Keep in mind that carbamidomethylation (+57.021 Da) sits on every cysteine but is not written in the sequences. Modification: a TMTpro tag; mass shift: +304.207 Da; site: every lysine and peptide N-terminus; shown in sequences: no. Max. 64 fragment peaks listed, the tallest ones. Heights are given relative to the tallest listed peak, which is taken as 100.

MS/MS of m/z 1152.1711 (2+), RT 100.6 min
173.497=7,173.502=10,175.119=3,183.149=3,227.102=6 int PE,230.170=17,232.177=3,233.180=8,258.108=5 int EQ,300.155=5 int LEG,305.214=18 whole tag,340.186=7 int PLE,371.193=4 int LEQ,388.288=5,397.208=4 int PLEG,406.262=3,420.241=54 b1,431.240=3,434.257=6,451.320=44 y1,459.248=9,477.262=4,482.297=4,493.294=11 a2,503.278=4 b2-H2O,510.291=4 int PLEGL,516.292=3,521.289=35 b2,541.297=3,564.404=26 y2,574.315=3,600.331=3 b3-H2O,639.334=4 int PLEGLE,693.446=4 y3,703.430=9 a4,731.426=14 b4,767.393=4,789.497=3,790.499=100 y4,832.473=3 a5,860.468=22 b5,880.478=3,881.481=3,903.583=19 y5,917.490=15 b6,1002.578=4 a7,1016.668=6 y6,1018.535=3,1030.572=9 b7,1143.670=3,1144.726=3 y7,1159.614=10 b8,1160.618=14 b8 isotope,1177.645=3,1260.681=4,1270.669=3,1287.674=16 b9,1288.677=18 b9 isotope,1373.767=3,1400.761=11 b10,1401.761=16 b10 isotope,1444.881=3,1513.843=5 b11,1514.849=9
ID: DTPLEGLEQLLPELK
Confidence: confident
Alternatives: -
Precursor mass error: -0.2 ppm | Explained intensity: 80% | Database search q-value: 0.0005 | Protein match: Transmembrane protein 143 (Tmem143, D3ZSD8) | Protein positions: 253-267

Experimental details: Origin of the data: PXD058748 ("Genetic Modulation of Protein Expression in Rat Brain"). The specimen is from Rattus norvegicus. Sample conditions: material: whole brain. enzyme=trypsin. Instrument = Orbitrap Fusion; fragmentation = HCD.